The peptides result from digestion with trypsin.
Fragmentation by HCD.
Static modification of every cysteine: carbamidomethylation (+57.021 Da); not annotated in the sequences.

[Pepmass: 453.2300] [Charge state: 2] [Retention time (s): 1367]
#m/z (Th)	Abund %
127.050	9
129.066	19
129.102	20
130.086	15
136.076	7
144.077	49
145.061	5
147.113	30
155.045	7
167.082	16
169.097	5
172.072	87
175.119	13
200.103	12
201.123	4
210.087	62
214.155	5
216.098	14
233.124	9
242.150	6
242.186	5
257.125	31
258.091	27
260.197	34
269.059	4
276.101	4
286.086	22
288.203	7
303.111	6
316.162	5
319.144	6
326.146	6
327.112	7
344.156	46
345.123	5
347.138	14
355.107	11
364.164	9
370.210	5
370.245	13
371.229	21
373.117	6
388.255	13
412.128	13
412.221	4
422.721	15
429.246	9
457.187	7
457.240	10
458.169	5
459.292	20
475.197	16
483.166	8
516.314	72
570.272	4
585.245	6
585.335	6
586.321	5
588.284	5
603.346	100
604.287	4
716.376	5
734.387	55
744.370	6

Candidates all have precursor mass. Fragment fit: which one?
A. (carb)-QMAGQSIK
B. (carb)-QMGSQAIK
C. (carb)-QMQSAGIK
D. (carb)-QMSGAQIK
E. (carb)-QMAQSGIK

Answer: D

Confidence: 0.99
Peak labels:
  147.113 y1
  260.197 y2
  388.255 y3
  459.292 y4
  516.314 y5
  603.346 y6
  734.387 y7
  172.072 b1
  303.111 b2
  129.102 y1-H2O
  130.086 y1-NH3
  242.186 y2-H2O
  370.245 y3-H2O
  371.229 y3-NH3
  585.335 y6-H2O
  586.321 y6-NH3
  716.376 y7-H2O
  286.086 b2-NH3
  373.117 b3-NH3
  144.077 a1
  127.050 internal-SG-H2O
  129.066 internal-GA
  145.061 internal-SG
  200.103 internal-AQ
  214.155 internal-QI-CO
  216.098 internal-SGA
  242.150 internal-QI
  257.125 internal-GAQ
  258.091 internal-MSG-H2O
  276.101 internal-MSG
  344.156 internal-SGAQ
  347.138 internal-MSGA
  370.210 internal-GAQI